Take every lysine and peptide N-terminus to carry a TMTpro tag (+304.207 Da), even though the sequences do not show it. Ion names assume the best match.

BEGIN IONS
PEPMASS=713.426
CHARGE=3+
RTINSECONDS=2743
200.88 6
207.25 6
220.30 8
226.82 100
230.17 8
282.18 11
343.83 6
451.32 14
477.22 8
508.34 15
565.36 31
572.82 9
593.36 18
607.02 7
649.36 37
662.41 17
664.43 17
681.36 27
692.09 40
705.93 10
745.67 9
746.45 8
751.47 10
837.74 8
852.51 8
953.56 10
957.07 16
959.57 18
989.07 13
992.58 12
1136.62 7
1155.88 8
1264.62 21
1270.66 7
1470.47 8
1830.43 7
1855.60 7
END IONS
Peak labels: 451.32 y1, 508.34 y2, 565.36 y3, 664.43 y4, 751.47 y5, 852.51 y6, 953.56 y7, 593.36 b5++, 692.09 p-CH4SO+++
Suggested sequence: M[Oxidation]KTTVTTSVGGK, almost certain, 99%
Molecular formula: C74[13C]21H167N17[15N]6O28S
Theoretical neutral mass: 2137.2598 Da
Explained intensity: 29%
Bond coverage: 7 of 11
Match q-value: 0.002
Protein's organism: Bdellovibrio bacteriovorus
Precursor neutral mass: 2137.256 Da
Order not fixed by the main ion series: M1-V5

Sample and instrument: This sample is of Bdellovibrio bacteriovorus HD100 origin. Sample conditions: strain: HD100 and K-12 MG1655; material: cell pellet; genotype: wild type; medium: Ca/HEPES buffer. Proteins were cut into peptides with trypsin. Instrument | Orbitrap Fusion Lumos.